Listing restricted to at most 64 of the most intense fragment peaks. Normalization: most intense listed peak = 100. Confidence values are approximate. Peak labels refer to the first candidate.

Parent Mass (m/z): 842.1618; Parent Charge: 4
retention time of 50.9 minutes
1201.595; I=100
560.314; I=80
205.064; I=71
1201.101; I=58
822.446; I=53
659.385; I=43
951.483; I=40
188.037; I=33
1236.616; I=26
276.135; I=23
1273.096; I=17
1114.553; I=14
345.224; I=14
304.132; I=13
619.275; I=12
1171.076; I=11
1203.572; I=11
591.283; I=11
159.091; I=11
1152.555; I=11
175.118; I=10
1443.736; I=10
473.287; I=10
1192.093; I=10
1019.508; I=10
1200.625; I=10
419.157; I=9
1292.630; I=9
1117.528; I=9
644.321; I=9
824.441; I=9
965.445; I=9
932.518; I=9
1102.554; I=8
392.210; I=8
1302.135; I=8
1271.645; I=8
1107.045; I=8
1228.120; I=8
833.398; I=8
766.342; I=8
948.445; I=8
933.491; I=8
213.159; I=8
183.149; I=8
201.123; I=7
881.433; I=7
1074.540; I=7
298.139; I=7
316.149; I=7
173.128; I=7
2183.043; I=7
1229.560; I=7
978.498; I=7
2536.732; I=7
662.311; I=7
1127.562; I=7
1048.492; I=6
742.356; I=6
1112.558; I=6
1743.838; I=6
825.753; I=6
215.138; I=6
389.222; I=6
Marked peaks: 173.128 -> internal SL-CO, 175.118 -> y1, 201.123 -> internal SL, 205.064 -> b2, 213.159 -> internal VL, 276.135 -> a3, 298.139 -> internal DSL-H2O, 304.132 -> b3, 316.149 -> internal DSL, 345.224 -> y3, 419.157 -> b4, 473.287 -> y4, 560.314 -> y5, 591.283 -> a6, 619.275 -> b6, 659.385 -> y6, 766.342 -> b7, 822.446 -> y7, 951.483 -> y8, 965.445 -> b9, 1114.553 -> y9, 1117.528 -> b22-H2O++, 1192.093 -> y22-H2O++, 1201.101 -> y22++, 1201.595 -> y10, 1236.616 -> y23++
Candidates, best first:
1) GM(+15.99)VDSLFQAPTGTGTHHAVLQSYEYVSQGLR	0.99
Elemental formula: C147H225N41O48S
Theoretical neutral mass: 3364.6146 Da
Share of listed intensity explained: 66%
Bond coverage: 16 of 30
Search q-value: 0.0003
Neutral mass: 3364.618 Da
Residues whose order the peaks leave open: G1-M2, S5-L6, P10-Q21, G29-L30

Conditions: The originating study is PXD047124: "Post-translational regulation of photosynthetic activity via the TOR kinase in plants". This sample is of Nicotiana benthamiana origin. Sample details: material: leaf; treatment: biotin labelling; time: 2 h; extract: streptavidin enrichment of biotinylated proteins. Proteolytic enzyme: trypsin. The mass spectrometer used was Q Exactive, with HCD as the fragmentation method.